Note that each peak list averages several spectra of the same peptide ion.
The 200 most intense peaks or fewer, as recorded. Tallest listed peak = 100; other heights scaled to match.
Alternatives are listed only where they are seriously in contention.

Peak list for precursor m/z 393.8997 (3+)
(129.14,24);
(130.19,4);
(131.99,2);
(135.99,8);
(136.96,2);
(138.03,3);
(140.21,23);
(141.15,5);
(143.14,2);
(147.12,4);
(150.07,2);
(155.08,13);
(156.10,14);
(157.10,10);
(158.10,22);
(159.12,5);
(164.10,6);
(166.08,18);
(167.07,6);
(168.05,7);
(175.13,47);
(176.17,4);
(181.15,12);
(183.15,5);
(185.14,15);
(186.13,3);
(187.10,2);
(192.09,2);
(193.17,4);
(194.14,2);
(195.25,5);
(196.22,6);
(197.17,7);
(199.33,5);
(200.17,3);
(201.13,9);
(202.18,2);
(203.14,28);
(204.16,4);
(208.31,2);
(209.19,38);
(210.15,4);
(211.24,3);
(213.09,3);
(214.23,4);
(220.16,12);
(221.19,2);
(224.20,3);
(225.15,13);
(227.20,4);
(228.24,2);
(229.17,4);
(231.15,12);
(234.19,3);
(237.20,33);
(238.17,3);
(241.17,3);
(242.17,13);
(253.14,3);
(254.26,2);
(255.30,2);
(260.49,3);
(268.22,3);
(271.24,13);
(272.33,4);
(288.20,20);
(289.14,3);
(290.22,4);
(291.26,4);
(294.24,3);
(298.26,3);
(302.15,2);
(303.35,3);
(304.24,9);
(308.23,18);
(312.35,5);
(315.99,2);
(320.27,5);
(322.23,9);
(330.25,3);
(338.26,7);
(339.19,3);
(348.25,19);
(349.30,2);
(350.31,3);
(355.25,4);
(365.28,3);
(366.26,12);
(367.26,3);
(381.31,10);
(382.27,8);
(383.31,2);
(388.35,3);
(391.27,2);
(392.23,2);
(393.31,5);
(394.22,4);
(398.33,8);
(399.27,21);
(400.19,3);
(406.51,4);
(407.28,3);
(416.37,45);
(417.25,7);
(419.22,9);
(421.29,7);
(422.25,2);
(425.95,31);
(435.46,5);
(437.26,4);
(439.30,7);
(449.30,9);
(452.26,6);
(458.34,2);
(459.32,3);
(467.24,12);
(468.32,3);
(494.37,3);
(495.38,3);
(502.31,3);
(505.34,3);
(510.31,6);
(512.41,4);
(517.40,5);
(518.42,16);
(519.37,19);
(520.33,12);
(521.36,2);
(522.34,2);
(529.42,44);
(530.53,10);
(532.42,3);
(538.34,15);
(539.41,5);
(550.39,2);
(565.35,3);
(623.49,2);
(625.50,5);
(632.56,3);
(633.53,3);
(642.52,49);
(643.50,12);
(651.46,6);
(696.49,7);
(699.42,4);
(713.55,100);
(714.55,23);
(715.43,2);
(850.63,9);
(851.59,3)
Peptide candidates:
#1 TEVHALIQLR: 0.99
Molecular formula: C52H90N16O15 | Calculated mass: 1178.6772 Da | Explained intensity: 41%
Fragment assignments:
175.13 y1
203.14 a2
231.15 b2
271.24 y2-NH3
288.20 y2
330.25 b3
399.27 y3-NH3
400.19 y3-NH3 13C
416.37 y3
417.25 y3 13C
425.95 y7++
449.30 b4-H2O
467.24 b4
468.32 b4 13C
529.42 y4
530.53 y4 13C
538.34 b5
539.41 b5 13C
642.52 y5
643.50 y5 13C
651.46 b6
713.55 y6
714.55 y6 13C
850.63 y7
851.59 y7 13C

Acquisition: The sample is from Zea mays. Fragmentation mode: HCD. Expect fragment mass errors of up to 0.5 m/z.